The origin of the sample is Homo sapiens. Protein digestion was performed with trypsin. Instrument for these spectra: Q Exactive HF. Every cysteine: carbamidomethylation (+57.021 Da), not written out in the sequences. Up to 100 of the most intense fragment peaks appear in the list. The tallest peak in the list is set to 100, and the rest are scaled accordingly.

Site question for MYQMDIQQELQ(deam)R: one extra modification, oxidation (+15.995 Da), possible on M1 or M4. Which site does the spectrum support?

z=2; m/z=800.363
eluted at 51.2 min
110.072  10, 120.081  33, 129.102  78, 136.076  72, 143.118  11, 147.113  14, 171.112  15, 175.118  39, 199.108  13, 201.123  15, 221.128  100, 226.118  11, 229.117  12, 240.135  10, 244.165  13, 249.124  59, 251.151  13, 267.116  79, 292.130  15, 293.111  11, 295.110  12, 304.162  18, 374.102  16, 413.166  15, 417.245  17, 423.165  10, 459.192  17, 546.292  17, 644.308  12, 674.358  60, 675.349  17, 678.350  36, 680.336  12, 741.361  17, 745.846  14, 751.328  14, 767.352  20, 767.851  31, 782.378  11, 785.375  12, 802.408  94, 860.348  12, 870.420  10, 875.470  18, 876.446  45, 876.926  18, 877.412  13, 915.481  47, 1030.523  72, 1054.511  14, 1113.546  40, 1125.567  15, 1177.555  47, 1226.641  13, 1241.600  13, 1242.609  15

b2+ at 295.110, b3+ at 423.165 and y9+ at 1177.555 can be explained by M4 but not by M1. site: M4 | peptide: MYQM(ox)DIQQELQ(deam)R.

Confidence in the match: 99%
Ions assigned: 136.076 immonium Y, 175.118 y1+, 201.123 int DI-CO, 229.117 int DI, 267.116 a2+, 292.130 int YQ, 295.110 b2+, 304.162 y2+, 417.245 y3+, 423.165 b3+, 546.292 y4+, 644.308 y10-H2O++, 674.358 y5+, 785.375 y6-NH3+, 802.408 y6+, 915.481 y7+, 1030.523 y8+, 1177.555 y9+